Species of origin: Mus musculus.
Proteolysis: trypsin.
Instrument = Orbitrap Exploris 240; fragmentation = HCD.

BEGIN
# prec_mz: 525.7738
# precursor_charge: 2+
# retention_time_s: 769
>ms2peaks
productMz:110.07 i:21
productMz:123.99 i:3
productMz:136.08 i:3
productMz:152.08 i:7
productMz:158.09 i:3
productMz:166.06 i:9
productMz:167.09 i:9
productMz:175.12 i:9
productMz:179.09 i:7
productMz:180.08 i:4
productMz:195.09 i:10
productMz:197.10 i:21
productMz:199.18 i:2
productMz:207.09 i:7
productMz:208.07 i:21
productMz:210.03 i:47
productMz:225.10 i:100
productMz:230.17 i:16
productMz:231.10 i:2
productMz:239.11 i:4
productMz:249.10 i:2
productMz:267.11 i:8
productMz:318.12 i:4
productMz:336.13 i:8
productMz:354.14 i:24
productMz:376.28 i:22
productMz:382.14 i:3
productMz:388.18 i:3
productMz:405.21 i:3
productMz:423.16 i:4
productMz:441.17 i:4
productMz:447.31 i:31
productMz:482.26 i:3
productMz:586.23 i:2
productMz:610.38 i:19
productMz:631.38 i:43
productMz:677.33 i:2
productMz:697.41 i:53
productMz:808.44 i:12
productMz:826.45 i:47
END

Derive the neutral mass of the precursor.
1049.533 Da, i.e. (m/z − 1.00728) × 2.

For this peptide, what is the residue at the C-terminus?
K, lysine.

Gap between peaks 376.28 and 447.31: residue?
The gap comes to 71.03. The residue that fits is alanine (A), residue mass 71.04.

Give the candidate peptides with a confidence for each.
SHESYAK[TMT6plex]
Match confidence: 99%

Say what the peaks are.
376.28 y1 | 447.31 y2 | 610.38 y3 | 697.41 y4 | 826.45 y5 | 482.26 y6 2+ | 225.10 b2 | 354.14 b3 | 441.17 b4 | 808.44 y5-H2O | 207.09 b2-H2O | 336.13 b3-H2O | 423.16 b4-H2O | 586.23 b5-H2O | 197.10 a2 | 239.11 internal-HE-CO | 249.10 internal-HE-H2O | 267.11 internal-HE | 110.07 Imm-H | 136.08 Imm-Y | 230.17 intact tag

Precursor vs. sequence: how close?
By calculation the m/z is 525.7745, which means an error of -1.3 ppm.

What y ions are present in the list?
y1, y2, y3, y4, y5 and y6.